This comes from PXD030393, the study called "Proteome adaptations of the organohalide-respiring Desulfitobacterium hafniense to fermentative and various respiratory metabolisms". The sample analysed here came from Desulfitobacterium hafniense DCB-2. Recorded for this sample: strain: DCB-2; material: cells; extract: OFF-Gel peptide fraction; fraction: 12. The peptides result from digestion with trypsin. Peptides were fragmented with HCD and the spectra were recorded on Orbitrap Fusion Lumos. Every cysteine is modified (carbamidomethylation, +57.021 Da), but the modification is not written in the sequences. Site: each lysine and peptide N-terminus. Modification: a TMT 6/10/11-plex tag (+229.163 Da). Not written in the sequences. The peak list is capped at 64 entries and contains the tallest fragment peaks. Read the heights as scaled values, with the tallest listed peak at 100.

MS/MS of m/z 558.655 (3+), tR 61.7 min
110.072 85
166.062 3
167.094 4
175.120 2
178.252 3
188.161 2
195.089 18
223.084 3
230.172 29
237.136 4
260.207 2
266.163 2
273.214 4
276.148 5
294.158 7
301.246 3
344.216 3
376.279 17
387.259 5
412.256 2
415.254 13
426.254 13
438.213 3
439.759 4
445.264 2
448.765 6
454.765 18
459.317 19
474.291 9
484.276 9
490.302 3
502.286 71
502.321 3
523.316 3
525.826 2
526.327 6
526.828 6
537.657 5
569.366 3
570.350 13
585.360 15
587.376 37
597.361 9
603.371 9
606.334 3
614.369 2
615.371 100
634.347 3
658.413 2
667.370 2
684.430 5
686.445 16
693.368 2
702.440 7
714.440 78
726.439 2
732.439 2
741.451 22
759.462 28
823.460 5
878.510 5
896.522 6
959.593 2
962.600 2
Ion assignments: 376.279 = y1+ +K; 667.370 = y3+ +QM[+31.9898]; 823.460 = y5+ +GV; 344.216 = b2+ +GG; 415.254 = b3+ +A; 502.286 = b4+ +S; 615.371 = b5+ +L; 714.440 = b6+ +V; 426.254 = b7++ +H; 454.765 = b8++ +G; 484.276 = b4-H2O+; 597.361 = b5-H2O+; 387.259 = a3+; 474.291 = a4+; 587.376 = a5+; 686.445 = a6+; 167.094 = HG-CO internal; 195.089 = HG internal; 237.136 = VH internal; 294.158 = VHG internal; 110.072 = imm. H; 230.172 = tag ion
Best match: GGASLVHGVQM[+31.9898]K
Estimated probability: 90%
Other possibilities: n/a
Formula: C66[13C]8H126N18[15N]2O21S
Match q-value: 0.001
Precursor neutral mass: 1672.943 Da
Order not shown by the fragments: G1-G2, Q10-M11